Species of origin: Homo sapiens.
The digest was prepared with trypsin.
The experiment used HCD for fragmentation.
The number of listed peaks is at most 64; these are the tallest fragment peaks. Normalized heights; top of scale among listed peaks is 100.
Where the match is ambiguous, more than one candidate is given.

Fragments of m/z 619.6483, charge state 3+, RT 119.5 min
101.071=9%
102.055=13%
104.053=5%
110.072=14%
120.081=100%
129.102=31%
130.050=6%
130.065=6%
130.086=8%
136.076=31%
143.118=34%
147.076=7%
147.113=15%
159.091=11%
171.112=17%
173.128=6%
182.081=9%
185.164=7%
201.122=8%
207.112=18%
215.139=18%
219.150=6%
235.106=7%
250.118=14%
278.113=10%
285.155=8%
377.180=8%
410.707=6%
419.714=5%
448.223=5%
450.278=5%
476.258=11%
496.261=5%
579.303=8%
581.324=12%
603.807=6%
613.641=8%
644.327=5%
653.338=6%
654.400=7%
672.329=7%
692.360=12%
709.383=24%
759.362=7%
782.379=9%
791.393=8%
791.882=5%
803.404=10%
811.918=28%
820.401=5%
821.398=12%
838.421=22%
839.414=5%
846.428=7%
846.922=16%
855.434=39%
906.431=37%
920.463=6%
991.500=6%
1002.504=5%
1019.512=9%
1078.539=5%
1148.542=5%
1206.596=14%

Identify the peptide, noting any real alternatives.
FSSLRAEDIEQMRFK (very high, 99%)

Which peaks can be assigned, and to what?
101.071 = imm(Q) | 102.055 = imm(E) | 104.053 = imm(M) | 120.081 = imm(F) | 129.102 = y1-H2O | 130.086 = y1-NH3 | 147.113 = y1 | 173.128 = int SL-CO | 201.122 = int SL | 207.112 = a2 | 235.106 = b2 | 410.707 = y6-H2O(2+) | 419.714 = y6(2+) | 450.278 = y3 | 476.258 = y7(2+) | 581.324 = y4 | 613.641 = precursor-H2O(3+) | 692.360 = y5-NH3 | 709.383 = y5 | 782.379 = b13(2+) | 791.393 = b7 | 803.404 = y13-NH3(2+) | 811.918 = y13(2+) | 820.401 = y6-H2O | 821.398 = y6-NH3 | 838.421 = y6 | 846.428 = y14-H2O(2+) | 846.922 = b14-H2O(2+) | 855.434 = y14(2+) | 906.431 = b8 | 1019.512 = b9 | 1148.542 = b10

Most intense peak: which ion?
At m/z 120.081 the ion is imm(F), which denotes the immonium ion of phenylalanine.

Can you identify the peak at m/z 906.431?
That peak, m/z 906.431, is b8: the first 8 residues (FSSLRAED), charge 1+.

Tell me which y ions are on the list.
y1, y3, y4, y5, y6, y7, y13 and y14.